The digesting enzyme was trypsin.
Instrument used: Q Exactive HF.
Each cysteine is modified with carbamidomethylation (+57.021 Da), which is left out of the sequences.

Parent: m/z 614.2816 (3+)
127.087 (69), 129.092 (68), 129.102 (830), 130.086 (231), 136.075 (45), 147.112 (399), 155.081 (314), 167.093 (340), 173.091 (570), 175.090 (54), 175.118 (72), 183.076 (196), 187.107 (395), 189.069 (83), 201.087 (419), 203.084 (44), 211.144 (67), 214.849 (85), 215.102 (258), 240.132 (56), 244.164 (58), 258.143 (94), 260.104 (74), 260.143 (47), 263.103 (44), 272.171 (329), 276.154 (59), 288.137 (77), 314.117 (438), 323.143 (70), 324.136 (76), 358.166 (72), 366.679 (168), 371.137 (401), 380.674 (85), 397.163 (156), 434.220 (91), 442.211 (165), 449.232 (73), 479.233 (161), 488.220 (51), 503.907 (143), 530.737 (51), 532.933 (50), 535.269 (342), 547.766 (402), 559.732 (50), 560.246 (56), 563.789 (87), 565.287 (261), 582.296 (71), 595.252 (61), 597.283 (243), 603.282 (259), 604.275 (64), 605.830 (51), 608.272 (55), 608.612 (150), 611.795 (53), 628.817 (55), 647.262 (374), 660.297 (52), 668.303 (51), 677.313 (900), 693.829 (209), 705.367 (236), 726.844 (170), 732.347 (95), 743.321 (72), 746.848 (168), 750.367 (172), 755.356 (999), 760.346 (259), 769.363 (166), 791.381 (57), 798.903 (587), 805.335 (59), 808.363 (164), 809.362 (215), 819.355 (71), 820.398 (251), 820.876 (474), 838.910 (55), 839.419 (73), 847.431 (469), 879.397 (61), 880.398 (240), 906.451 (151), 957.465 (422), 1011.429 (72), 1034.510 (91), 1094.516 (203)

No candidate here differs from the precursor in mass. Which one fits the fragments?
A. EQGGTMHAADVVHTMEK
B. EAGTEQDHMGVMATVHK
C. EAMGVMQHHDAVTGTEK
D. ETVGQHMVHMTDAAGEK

C
How many b and y ions does each candidate match? 2 for A, 4 for B, 17 for C and 3 for D.

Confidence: 0.99
Peak assignments: [(147.112, "y1"), (276.154, "y2"), (434.220, "y4"), (535.269, "y5"), (705.367, "y7"), (820.398, "y8"), (957.465, "y9"), (479.233, "y9++"), (1094.516, "y10"), (547.766, "y10++"), (611.795, "y11++"), (677.313, "y12++"), (726.844, "y13++"), (755.356, "y14++"), (503.907, "y14+++"), (820.876, "y15++"), (201.087, "b2"), (488.220, "b5"), (129.102, "y1-H2O"), (130.086, "y1-NH3"), (258.143, "y2-H2O"), (603.282, "y11-NH3++"), (668.303, "y12-H2O++"), (746.848, "y14-NH3++"), (183.076, "b2-H2O"), (314.117, "b3-H2O"), (371.137, "b4-H2O"), (559.732, "b10-H2O++"), (595.252, "b11-H2O++"), (173.091, "a2"), (608.272, "parent-H2O+++"), (608.612, "parent-NH3+++"), (175.090, "int(AM-CO)"), (189.069, "int(MG)"), (203.084, "int(AM)"), (260.104, "int(MQ)"), (288.137, "int(MGV)"), (397.163, "int(MQH)")]